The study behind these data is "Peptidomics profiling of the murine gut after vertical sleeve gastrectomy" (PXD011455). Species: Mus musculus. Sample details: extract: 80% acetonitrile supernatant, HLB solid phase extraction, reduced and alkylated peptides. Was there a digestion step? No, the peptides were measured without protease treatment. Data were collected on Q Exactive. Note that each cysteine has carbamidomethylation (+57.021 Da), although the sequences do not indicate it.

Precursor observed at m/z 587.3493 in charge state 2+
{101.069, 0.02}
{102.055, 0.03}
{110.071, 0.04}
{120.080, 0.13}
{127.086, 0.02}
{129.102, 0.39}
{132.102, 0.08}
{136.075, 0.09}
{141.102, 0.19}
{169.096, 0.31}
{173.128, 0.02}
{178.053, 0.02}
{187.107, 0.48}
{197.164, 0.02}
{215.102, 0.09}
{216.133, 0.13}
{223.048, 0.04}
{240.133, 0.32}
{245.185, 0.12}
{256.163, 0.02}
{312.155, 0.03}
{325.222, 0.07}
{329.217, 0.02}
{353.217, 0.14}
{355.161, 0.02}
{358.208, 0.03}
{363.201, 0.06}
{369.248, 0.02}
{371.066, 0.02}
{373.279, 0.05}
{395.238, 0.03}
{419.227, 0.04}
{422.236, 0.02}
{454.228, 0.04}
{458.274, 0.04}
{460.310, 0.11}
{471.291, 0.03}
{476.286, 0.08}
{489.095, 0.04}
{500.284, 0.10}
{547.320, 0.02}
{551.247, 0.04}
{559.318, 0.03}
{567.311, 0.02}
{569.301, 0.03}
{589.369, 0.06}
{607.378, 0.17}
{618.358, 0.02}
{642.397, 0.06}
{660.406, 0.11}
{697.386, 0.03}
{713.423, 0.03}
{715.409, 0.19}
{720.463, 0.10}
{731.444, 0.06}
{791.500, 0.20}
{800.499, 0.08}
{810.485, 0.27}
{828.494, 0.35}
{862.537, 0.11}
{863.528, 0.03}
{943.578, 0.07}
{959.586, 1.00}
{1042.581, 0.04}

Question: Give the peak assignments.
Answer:
y1 +L	132.102
y2 +L	245.185
y3 +K	373.279
y4 +S	460.310
y5 +F	607.378
y6 +L	720.463
y7 +A	791.500
y8 +A	862.537
y9 +P	959.586
b2 +DV	215.102
b3 +P	312.155
b5 +AA	454.228
b6 +L	567.311
b10	1042.581
y5-H2O	589.369
y9-H2O 2+	471.291
a2	187.107
int PA-CO	141.102
int PA	169.096
int SK	216.133
int PAA	240.133
int AAL	256.163
int SKL	329.217
int PAAL	353.217
int FSK	363.201
int ALFS	419.227
int LFSK	476.286
int PAALF	500.284
Imm-F	120.080

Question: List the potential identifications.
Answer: DVPAALFSKLL (prob. 99%)

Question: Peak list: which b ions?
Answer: b2, b3, b5, b6 and b10.